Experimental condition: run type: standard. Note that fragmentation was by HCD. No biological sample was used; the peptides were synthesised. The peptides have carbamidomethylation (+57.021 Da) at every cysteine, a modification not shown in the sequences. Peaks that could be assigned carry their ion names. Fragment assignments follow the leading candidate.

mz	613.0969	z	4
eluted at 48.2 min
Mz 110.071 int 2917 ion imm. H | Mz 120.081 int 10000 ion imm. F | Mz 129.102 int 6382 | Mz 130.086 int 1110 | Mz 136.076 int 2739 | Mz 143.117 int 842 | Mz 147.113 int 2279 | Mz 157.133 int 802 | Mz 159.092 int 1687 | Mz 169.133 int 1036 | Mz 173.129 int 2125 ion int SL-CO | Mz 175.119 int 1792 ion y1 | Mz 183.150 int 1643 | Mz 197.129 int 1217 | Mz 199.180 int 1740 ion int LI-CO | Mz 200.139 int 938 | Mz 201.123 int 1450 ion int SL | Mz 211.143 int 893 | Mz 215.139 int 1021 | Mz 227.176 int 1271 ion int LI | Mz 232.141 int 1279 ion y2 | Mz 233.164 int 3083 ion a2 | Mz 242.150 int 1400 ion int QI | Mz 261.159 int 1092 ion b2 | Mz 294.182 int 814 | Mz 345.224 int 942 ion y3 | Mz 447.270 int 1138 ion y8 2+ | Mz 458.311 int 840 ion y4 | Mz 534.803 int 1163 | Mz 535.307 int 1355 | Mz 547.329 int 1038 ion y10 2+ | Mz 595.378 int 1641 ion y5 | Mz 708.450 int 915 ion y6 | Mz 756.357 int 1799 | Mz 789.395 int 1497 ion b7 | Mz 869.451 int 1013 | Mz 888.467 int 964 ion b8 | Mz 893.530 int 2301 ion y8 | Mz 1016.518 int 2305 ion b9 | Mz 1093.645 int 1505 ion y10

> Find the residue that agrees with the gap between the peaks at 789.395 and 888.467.
The gap equals 99.072 and corresponds to valine (V), which has a residue mass of 99.068.

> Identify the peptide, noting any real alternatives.
FLAERGDVQIQVSLGQLHLIGR, very high, 99%

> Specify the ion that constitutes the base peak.
The m/z 120.081 peak is imm. F, meaning the immonium ion of phenylalanine.